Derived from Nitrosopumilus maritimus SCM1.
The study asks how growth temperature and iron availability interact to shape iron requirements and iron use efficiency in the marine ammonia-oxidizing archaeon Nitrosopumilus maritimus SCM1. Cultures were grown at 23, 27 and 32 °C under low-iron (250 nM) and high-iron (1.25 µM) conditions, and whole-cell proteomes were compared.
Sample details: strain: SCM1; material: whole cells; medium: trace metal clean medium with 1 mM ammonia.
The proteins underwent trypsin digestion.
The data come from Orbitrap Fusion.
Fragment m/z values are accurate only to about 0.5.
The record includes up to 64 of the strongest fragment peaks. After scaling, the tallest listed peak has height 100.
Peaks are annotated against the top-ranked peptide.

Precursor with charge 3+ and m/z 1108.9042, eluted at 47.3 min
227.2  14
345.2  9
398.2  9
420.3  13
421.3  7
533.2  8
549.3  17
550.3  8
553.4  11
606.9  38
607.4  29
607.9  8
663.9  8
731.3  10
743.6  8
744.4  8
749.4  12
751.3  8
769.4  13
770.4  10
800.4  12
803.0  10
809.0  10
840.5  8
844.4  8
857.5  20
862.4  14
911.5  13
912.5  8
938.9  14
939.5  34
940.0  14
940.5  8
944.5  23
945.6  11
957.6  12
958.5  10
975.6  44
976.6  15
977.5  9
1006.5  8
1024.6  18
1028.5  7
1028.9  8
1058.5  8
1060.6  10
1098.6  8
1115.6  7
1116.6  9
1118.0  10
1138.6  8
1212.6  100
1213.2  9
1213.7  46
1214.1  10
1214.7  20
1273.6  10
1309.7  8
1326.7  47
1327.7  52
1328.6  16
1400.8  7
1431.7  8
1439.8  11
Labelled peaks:
b2+ 227.2
y3+ 420.3
y4+ 533.2
y12++ 606.9
y13++ 663.9
y6+ 743.6
y7+ 800.4
b9-H2O+ 844.4
y8+ 857.5
b9+ 862.4
y9+ 944.5
y9+ M+1 945.6
b10-H2O+ 957.6
b10+ 975.6
b10+ M+1 976.6
y10+ 1058.5
y21-H2O++ 1060.6
y11-NH3+ 1098.6
y11+ 1115.6
y12+ 1212.6
y13-NH3+ 1309.7
y13+ 1326.7
y14+ 1439.8
Sequence: LLPSGSGYSIPDVIQTDAAINPGNSGGPLLNMR - 0.90
Molecular formula: C144H234N40O48S
Monoisotopic mass: 3323.6820 Da
Error: +2.6 ppm
Backbone bonds with an ion: 14 of 32
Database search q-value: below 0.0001
Protein match: 2-alkenal reductase (Nmar_0594, A9A361)
Location: 188-220
Precursor neutral mass: 3323.691 Da
Residues the ladder does not order: P3-S9, P11-A19, P28-L29, N31-R33